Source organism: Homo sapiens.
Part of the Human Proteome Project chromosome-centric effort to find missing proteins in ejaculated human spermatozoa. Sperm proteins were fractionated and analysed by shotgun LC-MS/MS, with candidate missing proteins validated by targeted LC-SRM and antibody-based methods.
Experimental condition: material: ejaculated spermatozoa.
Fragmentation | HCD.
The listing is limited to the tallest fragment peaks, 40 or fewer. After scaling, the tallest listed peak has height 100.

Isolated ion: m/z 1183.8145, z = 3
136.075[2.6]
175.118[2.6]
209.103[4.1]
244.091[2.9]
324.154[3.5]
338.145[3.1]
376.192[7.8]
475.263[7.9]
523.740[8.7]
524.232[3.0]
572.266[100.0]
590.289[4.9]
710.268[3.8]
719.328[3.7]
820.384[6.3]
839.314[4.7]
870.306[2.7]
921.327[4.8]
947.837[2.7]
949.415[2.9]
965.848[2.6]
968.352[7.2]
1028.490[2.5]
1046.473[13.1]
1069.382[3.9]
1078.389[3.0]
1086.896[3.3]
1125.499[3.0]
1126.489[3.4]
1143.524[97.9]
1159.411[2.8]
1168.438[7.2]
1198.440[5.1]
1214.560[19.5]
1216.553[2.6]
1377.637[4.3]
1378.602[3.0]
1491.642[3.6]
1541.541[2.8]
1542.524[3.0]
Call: AHEGEGEEETENNDSETAENYAPPETEDVSNR
Confidence: confident, 99%
PTMs: none
Elemental formula: C141H209N41O67
Monoisotopic mass: 3548.4207 Da
Share of listed intensity explained: 94%
Bond coverage: 19 of 31
Source protein: Sperm acrosome membrane-associated protein 1 (SPACA1, Q9HBV2)
Position in protein: 42-73
Neutral mass: 3548.422 Da
Residues whose order the peaks leave open: A1-H2, G4-E7, T10-E11, N12-D14, S15-E19, S30-N31
Ion assignments: {"y1": 175.12, "y3": 376.19, "y4": 475.26, "y5": 590.29, "y6": 719.33, "y7": 820.38, "y8": 949.42, "y9": 1046.47, "y9++": 523.74, "y10": 1143.52, "y10++": 572.27, "y11": 1214.56, "y12": 1377.64, "y13": 1491.64, "b2": 209.10, "b3": 338.15, "b7": 710.27, "b8": 839.31, "b9": 968.35, "b11": 1198.44, "b14": 1541.54, "b20++": 1086.90, "b21++": 1168.44, "y10-H2O": 1125.50, "y10-NH3": 1126.49, "b16-H2O++": 870.31, "b17-NH3++": 921.33, "b20-NH3++": 1078.39, "b21-H2O++": 1159.41, "internal-EN": 244.09, "internal-PPE": 324.15, "Y immonium": 136.08}